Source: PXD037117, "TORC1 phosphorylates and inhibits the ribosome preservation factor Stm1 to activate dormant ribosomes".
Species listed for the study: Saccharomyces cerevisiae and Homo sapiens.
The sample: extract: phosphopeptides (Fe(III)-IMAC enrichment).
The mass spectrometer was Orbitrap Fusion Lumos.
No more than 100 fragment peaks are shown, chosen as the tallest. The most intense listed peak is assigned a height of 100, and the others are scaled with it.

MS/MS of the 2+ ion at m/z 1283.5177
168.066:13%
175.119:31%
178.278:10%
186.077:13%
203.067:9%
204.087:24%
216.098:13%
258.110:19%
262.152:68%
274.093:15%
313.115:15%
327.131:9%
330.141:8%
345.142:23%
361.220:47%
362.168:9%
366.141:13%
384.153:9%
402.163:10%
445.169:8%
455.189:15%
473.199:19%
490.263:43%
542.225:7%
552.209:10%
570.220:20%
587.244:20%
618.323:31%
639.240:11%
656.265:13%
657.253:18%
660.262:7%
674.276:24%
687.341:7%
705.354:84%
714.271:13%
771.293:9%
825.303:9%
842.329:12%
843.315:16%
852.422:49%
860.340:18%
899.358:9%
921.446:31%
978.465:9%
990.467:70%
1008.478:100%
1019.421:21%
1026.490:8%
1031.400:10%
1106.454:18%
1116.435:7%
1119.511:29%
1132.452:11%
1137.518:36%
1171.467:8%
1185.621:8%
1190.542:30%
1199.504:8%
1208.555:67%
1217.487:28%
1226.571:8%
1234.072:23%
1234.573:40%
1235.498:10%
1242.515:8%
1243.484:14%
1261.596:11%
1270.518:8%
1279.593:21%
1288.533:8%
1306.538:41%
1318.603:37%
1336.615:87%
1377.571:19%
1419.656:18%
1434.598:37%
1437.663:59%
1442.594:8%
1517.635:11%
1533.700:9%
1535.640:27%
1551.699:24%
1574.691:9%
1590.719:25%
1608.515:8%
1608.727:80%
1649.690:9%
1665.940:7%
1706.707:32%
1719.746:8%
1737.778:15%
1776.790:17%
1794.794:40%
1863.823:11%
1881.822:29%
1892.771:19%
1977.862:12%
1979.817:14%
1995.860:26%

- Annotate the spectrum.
  175.119: y1, 203.067: int(DS), 216.098: int(SQ), 258.110: b3, 262.152: y2, 327.131: b4-H2O, 330.141: int(SQN), 345.142: b4, 361.220: y3, 402.163: int(ADSQ), 445.169: int(DSQN), 455.189: b5-H2O, 473.199: b5, 490.263: y4, 570.220: b6-NH3, 587.244: b6, 618.323: y5, 656.265: b7-H2O, 657.253: b7-NH3, 674.276: b7, 687.341: y6-H2O, 705.354: y6, 714.271: b8-NH3, 842.329: b9-H2O, 843.315: b9-NH3, 852.422: y7, 860.340: b9, 899.358: b10-H2O, 921.446: y8-H3PO4, 1008.478: y9-H3PO4, 1019.421: y8, 1031.400: b11, 1106.454: y9, 1132.452: b12, 1137.518: y10-H3PO4, 1171.467: b13-H2O, 1208.555: y11-H3PO4, 1217.487: y10-H2O, 1235.498: y10, 1243.484: b14-NH3, 1279.593: y12-H3PO4, 1288.533: y11-H2O, 1306.538: y11, 1336.615: y13-H3PO4, 1377.571: y12, 1434.598: y13, 1437.663: y14-H3PO4, 1442.594: b16-H2O, 1517.635: y14-H2O, 1535.640: y14, 1551.699: y15-H3PO4, 1608.727: y16-H3PO4, 1649.690: y15, 1706.707: y16, 1737.778: y17-H3PO4, 1794.794: y18-H3PO4, 1881.822: y19-H3PO4, 1892.771: y18, 1979.817: y19, 1995.860: y20-H3PO4

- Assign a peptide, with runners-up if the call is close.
  AADSQNSGEGNTGAAESS[Phospho]FSQEVSR [0.95]

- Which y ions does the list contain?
  y1, y2, y3, y4, y5, y6, y7, y8, y9, y10, y11, y12, y13, y14, y15, y16, y18 and y19.